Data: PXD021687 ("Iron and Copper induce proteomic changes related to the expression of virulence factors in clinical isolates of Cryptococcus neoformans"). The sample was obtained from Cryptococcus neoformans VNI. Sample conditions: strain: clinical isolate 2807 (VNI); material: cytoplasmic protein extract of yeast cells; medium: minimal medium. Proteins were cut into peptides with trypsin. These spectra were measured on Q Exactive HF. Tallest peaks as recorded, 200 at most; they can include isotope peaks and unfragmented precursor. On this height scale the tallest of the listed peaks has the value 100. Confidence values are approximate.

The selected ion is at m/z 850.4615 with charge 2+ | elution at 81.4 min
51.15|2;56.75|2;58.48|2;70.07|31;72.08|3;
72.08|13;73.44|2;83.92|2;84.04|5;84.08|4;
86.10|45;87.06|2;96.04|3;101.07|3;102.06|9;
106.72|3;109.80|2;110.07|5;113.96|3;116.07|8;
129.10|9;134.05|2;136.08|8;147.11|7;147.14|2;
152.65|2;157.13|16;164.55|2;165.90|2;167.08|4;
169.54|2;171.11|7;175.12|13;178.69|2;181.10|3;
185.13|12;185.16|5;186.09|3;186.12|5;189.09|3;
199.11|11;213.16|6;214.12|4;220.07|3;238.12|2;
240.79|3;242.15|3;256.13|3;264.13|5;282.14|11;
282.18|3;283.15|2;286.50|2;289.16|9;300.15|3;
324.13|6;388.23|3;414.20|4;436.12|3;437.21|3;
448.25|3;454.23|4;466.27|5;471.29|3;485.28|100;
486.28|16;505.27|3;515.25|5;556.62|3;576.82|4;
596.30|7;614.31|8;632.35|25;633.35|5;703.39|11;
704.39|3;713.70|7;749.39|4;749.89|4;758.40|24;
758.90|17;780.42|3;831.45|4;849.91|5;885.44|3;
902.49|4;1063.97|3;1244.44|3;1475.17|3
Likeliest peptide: ALPTTNTVAQAFPVNR - 0.99
Modifications: none | Calculated monoisotopic mass: 1698.9053 Da | Precursor error: +1.8 ppm | Intensity explained: 69% | Bond coverage: 10 of 15 | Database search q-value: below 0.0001 | From protein: Phenylalanine--tRNA ligase beta subunit (CNAG_02763, J9VMY0) | Residues: 377-392 | Species: Cryptococcus neoformans | Neutral mass: 1698.908 Da
Marked peaks: 485.28 y(4)+, 86.10 immonium L/I, 70.07 immonium P, 632.35 y(5)+, 758.40 y(14)++, 758.90 y(14)++ iso1, 486.28 y(4)+ iso1, 157.13 a(2)+, 72.08 immonium V, 175.12 y(1)+, 185.13 b(2)+, 703.39 y(6)+, 282.14 internal PTT-H2O, 199.11 internal PT, 289.16 y(2)+, 614.31 internal PTTNTV, 171.11 internal VA, 515.25 internal PTTNT, 84.04 immonium Q-NH3, 633.35 y(5)+ iso1, 186.12 internal VN-CO, 466.27 b(5)-H2O+, 749.39 y(14)-H2O++, 214.12 internal VN, 414.20 internal PTTN, 902.49 y(8)+, 831.45 y(7)+, 704.39 y(6)+ iso1, 282.18 b(3)+, 780.42 b(8)-H2O+, 300.15 internal PTT, 388.23 y(3)+, 101.07 immonium Q, 181.10 internal PT-H2O, 283.15 internal PTT-H2O iso1, 87.06 immonium N